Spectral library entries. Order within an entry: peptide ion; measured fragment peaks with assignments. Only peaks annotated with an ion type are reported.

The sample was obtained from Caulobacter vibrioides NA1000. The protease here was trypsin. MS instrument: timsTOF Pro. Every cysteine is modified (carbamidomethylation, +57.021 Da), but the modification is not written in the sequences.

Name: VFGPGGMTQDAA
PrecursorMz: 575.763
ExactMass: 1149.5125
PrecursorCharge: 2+
mz: [219.148, 304.161, 343.144, 345.141, 401.222, 487.216, 646.300, 729.342, 747.353, 875.410, 990.429]
relInt: [19, 24, 14, 22, 15, 41, 37, 14, 15, 34, 100]
ion: ["a2", "b3", "internal PGGM", "internal TQD", "b4", "y5-H2O", "b7", "b8-H2O", "b8", "b9", "b10"]
Probability: 98%

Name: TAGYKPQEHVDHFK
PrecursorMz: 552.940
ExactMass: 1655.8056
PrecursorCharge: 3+
mz: [294.184, 365.179, 431.238, 495.579, 511.734, 568.777, 569.277, 613.795, 632.827, 645.325, 682.314, 706.315, 733.873, 755.861, 782.402, 911.445, 1484.725, 1555.760, 1656.814]
relInt: [7, 3, 13, 6, 4, 13, 16, 9, 16, 9, 6, 5, 3, 6, 6, 5, 62, 25, 100]
ion: ["y2", "b7-NH3^2", "y3", "y12^3", "y8-NH3^2", "y9^2", "y9^2+i", "b11^2", "y10^2", "y5", "b12^2", "internal PQEHVD", "y12-H2O^2", "b13^2", "y6", "y7", "y12", "y13", "parent"]
Probability: 99%